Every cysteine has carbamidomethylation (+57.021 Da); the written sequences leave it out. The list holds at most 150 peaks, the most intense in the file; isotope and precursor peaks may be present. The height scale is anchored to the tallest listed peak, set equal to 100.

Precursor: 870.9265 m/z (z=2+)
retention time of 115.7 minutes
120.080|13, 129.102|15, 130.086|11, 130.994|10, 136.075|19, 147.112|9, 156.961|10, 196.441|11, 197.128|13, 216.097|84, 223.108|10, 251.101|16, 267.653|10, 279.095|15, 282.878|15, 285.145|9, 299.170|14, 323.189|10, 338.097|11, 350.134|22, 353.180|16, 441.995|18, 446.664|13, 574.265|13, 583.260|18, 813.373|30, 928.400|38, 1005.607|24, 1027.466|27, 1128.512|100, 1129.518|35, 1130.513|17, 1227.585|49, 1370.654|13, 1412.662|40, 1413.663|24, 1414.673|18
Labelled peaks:
m/z 583.260: y5
m/z 813.373: y7 +MV
m/z 928.400: y8 +D
m/z 1027.466: y9 +V
m/z 1128.512: y10 +T
m/z 1227.585: y11 +V
m/z 1412.662: y13 +GQ
m/z 216.097: b2 +TN
m/z 299.170: int. IGQ
m/z 136.075: Y immonium
m/z 1129.518: y10 isotope
m/z 1130.513: y10 2nd isotope
m/z 1413.663: y13 isotope
m/z 1414.673: y13 2nd isotope
Putative IDs:
1. TNIGQVTVDMVYGGMR: confident, 99%
Mods: none
Monoisotopic mass: 1739.8335 Da
Precursor error: +2.9 ppm
Explained intensity: 62%
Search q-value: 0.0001
Taxon: Sparus aurata
Stretches of unproven order: T1-N2, G4-Q5, M10-V11, Y12-R16

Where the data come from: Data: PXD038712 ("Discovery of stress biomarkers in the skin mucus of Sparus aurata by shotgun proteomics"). Derived from Sparus aurata. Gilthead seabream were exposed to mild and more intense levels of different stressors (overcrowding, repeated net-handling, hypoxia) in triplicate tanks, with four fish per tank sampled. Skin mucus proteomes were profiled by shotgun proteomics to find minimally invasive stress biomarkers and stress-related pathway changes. Proteins were proteolysed with trypsin. Spectra were acquired on Q Exactive.